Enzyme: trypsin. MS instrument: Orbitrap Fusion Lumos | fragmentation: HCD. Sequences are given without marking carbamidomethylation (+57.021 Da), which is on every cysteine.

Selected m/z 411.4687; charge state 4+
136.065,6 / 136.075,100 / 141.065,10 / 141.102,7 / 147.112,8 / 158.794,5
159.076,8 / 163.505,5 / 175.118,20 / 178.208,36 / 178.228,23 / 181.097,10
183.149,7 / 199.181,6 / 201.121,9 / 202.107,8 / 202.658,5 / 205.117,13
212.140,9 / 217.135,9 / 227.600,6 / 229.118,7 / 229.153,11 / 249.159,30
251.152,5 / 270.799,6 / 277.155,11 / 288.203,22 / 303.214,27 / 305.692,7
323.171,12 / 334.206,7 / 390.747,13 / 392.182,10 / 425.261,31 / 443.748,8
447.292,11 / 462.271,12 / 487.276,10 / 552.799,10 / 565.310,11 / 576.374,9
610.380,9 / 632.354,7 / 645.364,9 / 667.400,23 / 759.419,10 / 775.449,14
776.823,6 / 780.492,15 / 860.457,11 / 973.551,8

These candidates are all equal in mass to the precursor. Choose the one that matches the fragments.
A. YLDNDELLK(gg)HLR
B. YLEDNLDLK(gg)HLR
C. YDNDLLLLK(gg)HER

YLDNDELLK(gg)HLR, candidate A. The b and y ion matches total 10 for A, 8 for B and 1 for C.

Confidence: 0.99
Identified fragments: 175.118 -> y1 +R, 288.203 -> y2 +L, 425.261 -> y3 +H, 667.400 -> y4 +K(gg), 334.206 -> y4++, 780.492 -> y5 +L, 390.747 -> y5++, 447.292 -> y6++ +L, 277.155 -> b2 +YL, 392.182 -> b3 +D, 249.159 -> a2, 201.121 -> internal-LD-CO, 229.118 -> internal-LD, 251.152 -> internal-HL, 136.075 -> imm Y